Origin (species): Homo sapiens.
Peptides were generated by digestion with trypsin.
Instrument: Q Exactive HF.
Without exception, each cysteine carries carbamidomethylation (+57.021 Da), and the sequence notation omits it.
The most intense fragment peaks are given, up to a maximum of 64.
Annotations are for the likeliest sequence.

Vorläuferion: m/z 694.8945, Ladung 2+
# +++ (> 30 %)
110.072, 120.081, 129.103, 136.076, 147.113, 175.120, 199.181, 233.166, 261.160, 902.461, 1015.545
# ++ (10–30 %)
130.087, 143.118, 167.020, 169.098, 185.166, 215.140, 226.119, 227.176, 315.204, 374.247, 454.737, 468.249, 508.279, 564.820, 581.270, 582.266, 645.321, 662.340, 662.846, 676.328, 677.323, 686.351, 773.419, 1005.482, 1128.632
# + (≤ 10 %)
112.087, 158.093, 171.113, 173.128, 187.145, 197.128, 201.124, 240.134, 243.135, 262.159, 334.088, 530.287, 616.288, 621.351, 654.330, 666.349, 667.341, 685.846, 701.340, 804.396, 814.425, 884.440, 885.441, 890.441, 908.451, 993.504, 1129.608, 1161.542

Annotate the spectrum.
147.113: y1 +K, 315.204: y3 +PA, 645.321: y6 +DNT, 773.419: y7 +K, 902.461: y8 +E, 1015.545: y9 +L, 508.279: y9^2, 1128.632: y10 +I, 564.820: y10^2, 261.160: b2 +FL, 374.247: b3 +I, 129.103: y1-H2O, 130.087: y1-NH3, 201.124: y2-NH3, 885.441: y8-NH3, 233.166: a2, 169.098: internal PA, 199.181: internal LI-CO, 215.140: internal LE-CO, 227.176: internal LI, 243.135: internal LE, 120.081: Imm-F

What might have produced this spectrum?
FLILEKDNTPAK, probability 0.99

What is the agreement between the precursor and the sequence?
The m/z calculates to 694.8928, so the error is +2.4 ppm.

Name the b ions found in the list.
b2 and b3.

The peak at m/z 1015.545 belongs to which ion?
What appears at m/z 1015.545 is y9, namely the last 9 residues (LEKDNTPAK), charge 1+.